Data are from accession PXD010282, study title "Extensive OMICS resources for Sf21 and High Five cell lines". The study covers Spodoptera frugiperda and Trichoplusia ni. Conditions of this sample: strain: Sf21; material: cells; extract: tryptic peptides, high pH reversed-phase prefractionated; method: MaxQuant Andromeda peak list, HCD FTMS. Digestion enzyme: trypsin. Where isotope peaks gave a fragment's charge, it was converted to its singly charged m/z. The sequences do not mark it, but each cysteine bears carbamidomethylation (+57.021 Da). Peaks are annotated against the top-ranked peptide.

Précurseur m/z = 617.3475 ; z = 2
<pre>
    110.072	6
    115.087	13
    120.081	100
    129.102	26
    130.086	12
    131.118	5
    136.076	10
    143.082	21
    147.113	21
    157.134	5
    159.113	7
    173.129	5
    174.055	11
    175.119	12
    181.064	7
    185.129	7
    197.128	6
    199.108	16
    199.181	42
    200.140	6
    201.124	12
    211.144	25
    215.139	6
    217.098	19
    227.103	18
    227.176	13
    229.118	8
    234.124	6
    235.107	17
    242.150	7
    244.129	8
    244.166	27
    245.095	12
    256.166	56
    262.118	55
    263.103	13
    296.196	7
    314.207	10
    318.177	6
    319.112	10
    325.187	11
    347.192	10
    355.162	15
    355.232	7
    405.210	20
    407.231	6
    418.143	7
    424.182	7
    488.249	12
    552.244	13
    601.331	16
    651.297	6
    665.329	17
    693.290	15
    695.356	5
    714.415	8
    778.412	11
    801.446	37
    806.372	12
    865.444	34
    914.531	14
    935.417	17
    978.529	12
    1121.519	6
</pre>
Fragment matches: 147.113 y1 +K, 318.177 y3 +GN, 405.210 y4 +S, 552.244 y5 +M[Oxidation], 665.329 y6 +L, 778.412 y7 +L, 865.444 y8 +S, 978.529 y9 +L, 143.082 b2 +AA, 256.166 b3 +L, 129.102 y1-H2O, 130.086 y1-NH3, 244.129 y2-NH3, 488.249 y5-CH4SO, 601.331 y6-CH4SO, 714.415 y7-CH4SO, 801.446 y8-CH4SO, 914.531 y9-CH4SO, 115.087 a2, 296.196 int. LLS-H2O, 314.207 int. LLS
Candidate: AALLSLLM[Oxidation]SGNK (near certain, 99%)
Monoisotopic mass: 1232.6799 Da; Precursor mass error: +0.5 ppm; Intensity explained: 38%; Observed mass: 1232.680 Da